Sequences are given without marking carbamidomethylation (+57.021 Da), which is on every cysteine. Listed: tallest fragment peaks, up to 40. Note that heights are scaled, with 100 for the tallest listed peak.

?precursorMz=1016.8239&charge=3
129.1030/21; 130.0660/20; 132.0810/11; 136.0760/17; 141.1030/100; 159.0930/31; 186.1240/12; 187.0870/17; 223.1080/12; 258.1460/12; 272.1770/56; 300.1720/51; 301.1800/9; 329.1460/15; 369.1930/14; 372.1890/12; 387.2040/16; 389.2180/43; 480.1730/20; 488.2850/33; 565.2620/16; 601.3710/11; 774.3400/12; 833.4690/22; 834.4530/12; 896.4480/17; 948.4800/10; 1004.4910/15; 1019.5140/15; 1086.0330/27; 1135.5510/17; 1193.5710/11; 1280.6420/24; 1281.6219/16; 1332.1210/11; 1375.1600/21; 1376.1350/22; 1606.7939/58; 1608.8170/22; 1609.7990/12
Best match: IWSYNDVYTDGKPTQGGFADTMIVNQK
Reliability: 0.99
Formula: C136H202N34O44S
Bond coverage: 14 of 26
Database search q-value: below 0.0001
Peak annotations:
- 129.10: y1-H2O
- 136.08: imm. Y
- 159.09: imm. W
- 186.12: internal-GK
- 258.15: y2-NH3
- 272.18: a2
- 300.17: b2
- 329.15: internal-NDV
- 369.19: b3-H2O
- 372.19: y3-NH3
- 387.20: b3
- 389.22: y3
- 480.17: internal-SYND
- 488.29: y4
- 601.37: y5
- 833.47: y7
- 896.45: y17++
- 948.48: y8
- 1004.49: y19++
- 1019.51: y9
- 1086.03: y20++
- 1135.55: y21++
- 1280.64: y12
- 1375.16: y25++
- 1606.79: y15

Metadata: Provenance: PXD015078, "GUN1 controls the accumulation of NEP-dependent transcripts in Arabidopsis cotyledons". The analysed material came from Arabidopsis thaliana. Experimental condition: strain: Col-0; genotype: wild type; material: seedlings (cotyledons); treatment: lincomycin; time: 6 days after sowing; extract: soluble protein fraction. Proteolytic enzyme: trypsin. Which instrument? Q Exactive.